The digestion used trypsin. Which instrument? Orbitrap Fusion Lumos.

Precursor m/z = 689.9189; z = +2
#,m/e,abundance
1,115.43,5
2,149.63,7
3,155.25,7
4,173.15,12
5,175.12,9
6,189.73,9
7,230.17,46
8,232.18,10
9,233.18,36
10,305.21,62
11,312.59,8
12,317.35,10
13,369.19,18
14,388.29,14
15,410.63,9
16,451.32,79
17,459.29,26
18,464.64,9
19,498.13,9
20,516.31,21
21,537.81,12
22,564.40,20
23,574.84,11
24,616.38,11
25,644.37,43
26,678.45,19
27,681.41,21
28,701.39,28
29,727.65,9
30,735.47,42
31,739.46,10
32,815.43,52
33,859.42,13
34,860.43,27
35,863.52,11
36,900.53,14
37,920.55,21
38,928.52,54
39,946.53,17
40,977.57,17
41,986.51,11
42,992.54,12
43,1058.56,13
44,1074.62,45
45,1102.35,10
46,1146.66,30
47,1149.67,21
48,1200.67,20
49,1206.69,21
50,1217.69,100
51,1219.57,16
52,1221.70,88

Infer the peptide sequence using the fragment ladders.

The precursor, m/z 689.9189 with charge state 2+, has neutral mass 1377.823 Da.

Beginning at water plus a proton (19.018), read the y ions from the C-terminus:
y1 451.32: +432.30 = K(+304.21)
y2 564.40: +113.08 = L/I
y3 678.45: +114.05 = N
y4 735.47: +57.02 = G
y5 863.52: +128.05 = Q
y6 920.55: +57.03 = G
y7 977.57: +57.02 = G
How far from the last y ion to MH+? 401.26 = P with the terminal +304.21

b series | from N-terminus | start H+ (1.007):
b2 459.29: +458.28 = a gap that may be G + P, after taking off the terminal +304.21 (this step gives no order)
b3 516.31: +57.02 = G
b4 644.37: +128.06 = Q
b5 701.39: +57.02 = G
b6 815.43: +114.04 = N
b7 928.52: +113.09 = L/I
The gap from the last b ion to the whole peptide (MH+, less water) is 432.30, which corresponds to K(+304.21)

The matched peptide reads [+304.2071]-PGGQGNIK[+304.2071] and has a calculated mass of 1377.823 Da. These steps cannot tell L from I.

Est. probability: 0.99
Marked peaks: 451.32 y1; 564.40 y2; 678.45 y3; 735.47 y4; 863.52 y5; 920.55 y6; 977.57 y7; 459.29 b2; 516.31 b3; 644.37 b4; 701.39 b5; 815.43 b6; 928.52 b7; 616.38 a4; 681.41 parent-NH3++; 305.21 whole tag